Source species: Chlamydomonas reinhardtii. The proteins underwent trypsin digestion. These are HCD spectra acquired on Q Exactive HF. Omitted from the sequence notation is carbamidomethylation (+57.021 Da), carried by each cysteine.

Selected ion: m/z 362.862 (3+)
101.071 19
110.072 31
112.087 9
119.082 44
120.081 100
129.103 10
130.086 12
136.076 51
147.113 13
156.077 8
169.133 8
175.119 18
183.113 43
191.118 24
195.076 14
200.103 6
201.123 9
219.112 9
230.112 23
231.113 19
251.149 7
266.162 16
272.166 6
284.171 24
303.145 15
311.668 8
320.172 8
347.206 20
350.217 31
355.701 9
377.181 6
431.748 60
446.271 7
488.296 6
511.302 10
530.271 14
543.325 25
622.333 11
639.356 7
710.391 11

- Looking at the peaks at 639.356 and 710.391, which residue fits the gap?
  The peaks are 71.035 apart, matching alanine (A) with residue mass 71.037.

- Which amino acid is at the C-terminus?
  K, lysine.

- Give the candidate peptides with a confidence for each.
  TQFAQNLHK
Chance of being right: 0.99
Alternatives: none in contention

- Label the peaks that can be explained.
  - 101.07: imm Q
- 110.07: imm H
- 120.08: imm F
- 129.10: y1-H2O+
- 130.09: y1-NH3+
- 147.11: y1+
- 230.11: b2+
- 266.16: y2-H2O+
- 284.17: y2+
- 311.67: y5-NH3++
- 355.70: y6++
- 377.18: b3+
- 511.30: y4+
- 622.33: y5-NH3+
- 639.36: y5+
- 710.39: y6+

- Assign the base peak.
  The peak at m/z 120.081 comes from imm F, that is, the immonium ion of phenylalanine.

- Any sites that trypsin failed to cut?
  None present.